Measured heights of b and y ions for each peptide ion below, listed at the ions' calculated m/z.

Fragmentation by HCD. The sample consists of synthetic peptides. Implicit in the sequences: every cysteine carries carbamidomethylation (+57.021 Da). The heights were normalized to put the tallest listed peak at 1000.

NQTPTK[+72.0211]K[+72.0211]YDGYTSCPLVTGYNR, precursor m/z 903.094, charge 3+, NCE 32
175.119 ... 398 y1
243.109 ... 409 b2
289.162 ... 102 y2
305.651 ... 15 y5^2
452.225 ... 285 y3
460.253 ... 172 y8^2
471.748 ... 40 b7^2
509.247 ... 244 y4
542.257 ... 151 b5
610.294 ... 634 y5
634.309 ... 24 y11^2
639.304 ... 31 b10^2
709.363 ... 336 y6
742.373 ... 135 b6
771.360 ... 31 b12^2
822.447 ... 176 y7
894.891 ... 16 b14^2
919.500 ... 1000 y8
942.489 ... 178 b7
1105.552 ... 40 b8
1128.528 ... 82 b19^2
1166.562 ... 10 y10
1210.060 ... 9 b20^2
1220.579 ... 9 b9
1430.673 ... 23 y12
1487.695 ... 52 y13

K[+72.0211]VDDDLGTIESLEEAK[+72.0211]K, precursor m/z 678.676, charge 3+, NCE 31
147.113 ... 1000 y1
300.192 ... 238 b2
323.140 ... 8 b5^2
347.229 ... 131 y2
379.682 ... 26 b6^2
408.193 ... 165 b7^2
415.219 ... 142 b3
418.266 ... 244 y3
458.717 ... 78 b8^2
503.259 ... 57 y8^2
515.259 ... 54 b9^2
547.309 ... 223 y4
610.324 ... 82 y10^2
623.296 ... 64 b11^2
645.273 ... 149 b5
676.351 ... 308 y5
695.377 ... 32 y12^2
758.357 ... 58 b6
789.435 ... 110 y6
815.378 ... 22 b7
844.399 ... 234 b15^2
876.467 ... 282 y7
916.426 ... 55 b8
917.452 ... 14 y16^2
944.457 ... 44 b16^2
1005.510 ... 280 y8
1029.510 ... 23 b9
1118.594 ... 21 y9
1219.642 ... 44 y10

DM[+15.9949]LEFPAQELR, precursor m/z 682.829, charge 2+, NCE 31
175.119 ... 515 y1
263.070 ... 963 b2
288.203 ... 179 y2
357.201 ... 29 y6^2
376.154 ... 433 b3
417.246 ... 41 y3
430.735 ... 24 y7^2
495.256 ... 9 y8^2
505.196 ... 198 b4
545.304 ... 15 y4
616.341 ... 61 y5
713.394 ... 1000 y6
860.462 ... 673 y7
989.505 ... 370 y8
1077.456 ... 12 b9
1102.589 ... 321 y9
1249.625 ... 14 y10

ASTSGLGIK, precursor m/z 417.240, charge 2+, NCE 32
147.113 ... 1000 y1
159.076 ... 477 b2
215.655 ... 22 y4^2
244.166 ... 21 y5^2
260.124 ... 13 b3
260.197 ... 87 y2
287.682 ... 27 y6^2
317.218 ... 95 y3
338.205 ... 34 y7^2
430.302 ... 92 y4
487.324 ... 209 y5
574.356 ... 740 y6
675.404 ... 577 y7
762.436 ... 231 y8

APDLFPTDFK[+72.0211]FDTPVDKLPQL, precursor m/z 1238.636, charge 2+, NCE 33
169.097 ... 97 b2
260.160 ... 116 y2
284.124 ... 743 b3
357.213 ... 1000 y3
397.208 ... 451 b4
470.297 ... 166 y4
544.277 ... 263 b5
598.392 ... 59 y5
641.329 ... 41 b6
713.419 ... 56 y6
909.540 ... 94 y8
1010.588 ... 51 y9
1272.683 ... 48 y11
1567.731 ... 42 b13
1932.995 ... 76 y16